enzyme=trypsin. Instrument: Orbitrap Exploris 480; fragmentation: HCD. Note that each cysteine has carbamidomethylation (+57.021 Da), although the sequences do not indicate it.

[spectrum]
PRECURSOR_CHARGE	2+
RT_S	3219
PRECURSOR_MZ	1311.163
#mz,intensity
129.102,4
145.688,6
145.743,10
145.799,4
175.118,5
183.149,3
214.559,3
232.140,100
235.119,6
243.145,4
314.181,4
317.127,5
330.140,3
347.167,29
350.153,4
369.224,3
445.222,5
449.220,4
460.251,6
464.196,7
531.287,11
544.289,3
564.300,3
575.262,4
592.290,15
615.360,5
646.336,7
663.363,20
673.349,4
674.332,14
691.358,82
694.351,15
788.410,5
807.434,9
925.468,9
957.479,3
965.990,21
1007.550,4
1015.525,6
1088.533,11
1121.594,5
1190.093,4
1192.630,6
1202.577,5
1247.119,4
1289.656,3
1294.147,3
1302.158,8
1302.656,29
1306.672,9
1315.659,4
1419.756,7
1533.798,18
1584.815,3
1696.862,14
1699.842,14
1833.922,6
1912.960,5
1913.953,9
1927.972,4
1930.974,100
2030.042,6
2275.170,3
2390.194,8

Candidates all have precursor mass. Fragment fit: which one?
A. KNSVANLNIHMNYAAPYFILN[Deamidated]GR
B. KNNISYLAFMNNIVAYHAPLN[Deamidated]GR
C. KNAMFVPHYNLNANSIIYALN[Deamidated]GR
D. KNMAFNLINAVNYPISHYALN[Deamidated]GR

Best fit: C
Matches among the b and y ions: 9 for A, 10 for B, 34 for C and 18 for D.

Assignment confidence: 99%
Fragment assignments: 175.118 -> y1, 232.140 -> y2, 235.119 -> int PH, 243.145 -> b2, 314.181 -> b3, 317.127 -> int NAM, 330.140 -> y3-NH3, 347.167 -> y3, 350.153 -> int AMF, 445.222 -> b4, 449.220 -> int AMFV, 460.251 -> y4, 464.196 -> int NAMF, 531.287 -> y5, 575.262 -> b5-NH3, 592.290 -> b5, 663.363 -> a6, 673.349 -> b6-H2O, 674.332 -> b6-NH3, 691.358 -> b6, 694.351 -> y6, 788.410 -> b7, 807.434 -> y7, 925.468 -> b8, 957.479 -> y17-NH3++, 965.990 -> y17++, 1007.550 -> y9, 1015.525 -> y18++, 1088.533 -> b9, 1121.594 -> y10, 1190.093 -> y21++, 1192.630 -> y11, 1202.577 -> b10, 1247.119 -> y22++, 1289.656 -> y12-NH3, 1302.158 -> p-H2O++, 1302.656 -> p-NH3++, 1306.672 -> y12, 1315.659 -> b11, 1419.756 -> y13, 1533.798 -> y14, 1696.862 -> y15, 1833.922 -> y16, 1912.960 -> y17-H2O, 1913.953 -> y17-NH3, 1927.972 -> b17, 1930.974 -> y17, 2030.042 -> y18, 2275.170 -> b20, 2390.194 -> b21